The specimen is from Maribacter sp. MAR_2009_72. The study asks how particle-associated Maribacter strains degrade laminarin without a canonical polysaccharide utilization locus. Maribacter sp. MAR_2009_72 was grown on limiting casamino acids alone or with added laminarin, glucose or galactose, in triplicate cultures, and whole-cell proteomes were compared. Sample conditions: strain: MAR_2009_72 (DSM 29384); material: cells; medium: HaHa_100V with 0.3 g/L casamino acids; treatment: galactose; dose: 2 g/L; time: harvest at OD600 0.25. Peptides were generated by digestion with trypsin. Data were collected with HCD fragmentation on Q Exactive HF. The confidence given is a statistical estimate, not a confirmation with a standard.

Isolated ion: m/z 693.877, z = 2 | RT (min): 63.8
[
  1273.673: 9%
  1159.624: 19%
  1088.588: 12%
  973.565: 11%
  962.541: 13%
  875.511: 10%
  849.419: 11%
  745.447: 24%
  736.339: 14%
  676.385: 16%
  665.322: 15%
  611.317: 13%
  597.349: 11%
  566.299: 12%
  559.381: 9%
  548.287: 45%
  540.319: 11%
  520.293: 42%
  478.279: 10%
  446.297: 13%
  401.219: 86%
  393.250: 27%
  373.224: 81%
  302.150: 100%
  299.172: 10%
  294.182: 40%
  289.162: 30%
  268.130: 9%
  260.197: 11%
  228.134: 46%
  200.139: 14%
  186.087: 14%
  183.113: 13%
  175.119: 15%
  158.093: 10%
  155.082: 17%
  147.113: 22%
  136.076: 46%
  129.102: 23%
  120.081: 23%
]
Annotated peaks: y1 147.11, y2 260.20, y4 446.30, y5 559.38, y7 745.45, y7^2 373.22, y9 973.57, y10 1088.59, y11 1159.62, y12 1273.67, b2 228.13, b3 299.17, y1-H2O 129.10, y9-H2O^2 478.28, a2 200.14
Call: INADDIAN[Deamidated]ISVLK
P(correct): 98%
Other possibilities: none found
Modifications: deamidation on N8; Matched intensity: 33%; Cleavages seen: 9 of 12; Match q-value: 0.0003; Neutral mass: 1385.739 Da; Order not fixed by the main ion series: D5-I6, A7-N8, S10-V11